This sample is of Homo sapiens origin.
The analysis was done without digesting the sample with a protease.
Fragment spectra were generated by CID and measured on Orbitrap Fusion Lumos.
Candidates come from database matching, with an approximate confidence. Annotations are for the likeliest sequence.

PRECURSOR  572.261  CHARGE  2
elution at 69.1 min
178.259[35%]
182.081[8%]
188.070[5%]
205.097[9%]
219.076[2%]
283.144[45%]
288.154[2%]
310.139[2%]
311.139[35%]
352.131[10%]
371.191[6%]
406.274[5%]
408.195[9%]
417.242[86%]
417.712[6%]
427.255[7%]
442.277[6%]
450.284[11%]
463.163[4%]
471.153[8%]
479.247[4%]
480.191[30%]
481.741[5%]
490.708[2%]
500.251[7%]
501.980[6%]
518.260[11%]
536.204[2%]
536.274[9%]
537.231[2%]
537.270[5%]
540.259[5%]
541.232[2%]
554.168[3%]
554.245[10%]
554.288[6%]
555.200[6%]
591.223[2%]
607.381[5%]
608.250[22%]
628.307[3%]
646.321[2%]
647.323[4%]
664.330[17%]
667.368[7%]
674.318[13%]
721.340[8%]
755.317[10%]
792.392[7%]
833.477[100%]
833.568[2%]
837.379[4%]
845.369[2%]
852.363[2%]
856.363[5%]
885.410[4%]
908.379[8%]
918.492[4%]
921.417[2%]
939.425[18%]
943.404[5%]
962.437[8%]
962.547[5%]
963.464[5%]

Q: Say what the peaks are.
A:
- y1 +W, 205.10
- y2 +M[Oxidation], 352.13
- y3 +Q, 480.19
- y4 +Q, 608.25
- y5 +F, 755.32
- y6 +T, 856.36
- y7 +S, 943.40
- b3 +SLS, 288.15
- b5 +TF, 536.27
- b6 +Q, 664.33
- b7 +Q, 792.39
- b8 +M[Oxidation], 939.43
- y3-NH3, 463.16
- y4-NH3, 591.22
- b4-H2O, 371.19
- b5-H2O, 518.26
- b6-H2O, 646.32
- b8-H2O, 921.42
- prec-CH4SO^2, 540.26

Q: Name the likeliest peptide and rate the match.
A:
#1 SLSTFQQM[Oxidation]W - 99%

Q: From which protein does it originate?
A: Actin, cytoplasmic 2 (ACTG1, P63261), residues 348 to 356 (other genes whose proteins hold it: 11).

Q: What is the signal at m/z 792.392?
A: That's b7 at m/z 792.392, in other words the first 7 residues (SLSTFQQ), charge 1+.

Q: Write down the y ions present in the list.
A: y1, y2, y3, y4, y5, y6 and y7.